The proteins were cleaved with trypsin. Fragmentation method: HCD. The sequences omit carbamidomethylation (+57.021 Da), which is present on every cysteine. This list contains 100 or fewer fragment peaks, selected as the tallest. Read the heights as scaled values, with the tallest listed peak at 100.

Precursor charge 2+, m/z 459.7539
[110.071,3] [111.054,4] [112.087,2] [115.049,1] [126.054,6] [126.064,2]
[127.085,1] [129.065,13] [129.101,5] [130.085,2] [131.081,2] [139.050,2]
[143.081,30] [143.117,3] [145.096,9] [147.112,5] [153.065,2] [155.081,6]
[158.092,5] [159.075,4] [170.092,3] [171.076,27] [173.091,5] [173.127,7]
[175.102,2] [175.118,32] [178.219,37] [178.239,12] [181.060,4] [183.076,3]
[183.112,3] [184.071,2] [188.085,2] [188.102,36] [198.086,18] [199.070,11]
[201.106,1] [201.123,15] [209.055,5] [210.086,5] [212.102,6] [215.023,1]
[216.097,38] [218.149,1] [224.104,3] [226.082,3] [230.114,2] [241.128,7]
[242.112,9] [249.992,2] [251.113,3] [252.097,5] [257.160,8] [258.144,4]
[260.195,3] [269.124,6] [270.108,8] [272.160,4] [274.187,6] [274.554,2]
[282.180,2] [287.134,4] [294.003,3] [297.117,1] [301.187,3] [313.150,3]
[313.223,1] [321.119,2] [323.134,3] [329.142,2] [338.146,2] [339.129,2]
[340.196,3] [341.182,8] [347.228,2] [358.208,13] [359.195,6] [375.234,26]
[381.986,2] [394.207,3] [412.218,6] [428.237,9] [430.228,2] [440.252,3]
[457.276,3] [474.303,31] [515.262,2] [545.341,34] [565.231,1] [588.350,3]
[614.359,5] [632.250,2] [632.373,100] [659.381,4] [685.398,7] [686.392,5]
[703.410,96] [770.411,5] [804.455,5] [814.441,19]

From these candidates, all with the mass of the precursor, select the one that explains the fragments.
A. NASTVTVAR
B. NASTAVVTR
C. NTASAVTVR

Answer C: NTASAVTVR.

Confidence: secure
Ion assignments: 175.12 -> y1+ | 274.19 -> y2+ | 375.23 -> y3+ | 474.30 -> y4+ | 545.34 -> y5+ | 632.37 -> y6+ | 703.41 -> y7+ | 804.46 -> y8+ | 216.10 -> b2+ | 287.13 -> b3+ | 158.09 -> y1-NH3+ | 257.16 -> y2-NH3+ | 358.21 -> y3-NH3+ | 457.28 -> y4-NH3+ | 614.36 -> y6-H2O+ | 685.40 -> y7-H2O+ | 198.09 -> b2-H2O+ | 199.07 -> b2-NH3+ | 269.12 -> b3-H2O+ | 270.11 -> b3-NH3+ | 188.10 -> a2+ | 131.08 -> AS-CO internal | 145.10 -> TA-CO internal | 155.08 -> TA-H2O internal | 159.08 -> AS internal | 173.09 -> TA internal | 173.13 -> VT-CO internal | 183.11 -> VT-H2O internal | 201.12 -> VT internal | 212.10 -> ASA-H2O internal | 230.11 -> ASA internal | 258.14 -> SAV internal | 272.16 -> AVT internal | 359.20 -> SAVT internal | 112.09 -> Imm-R-NH3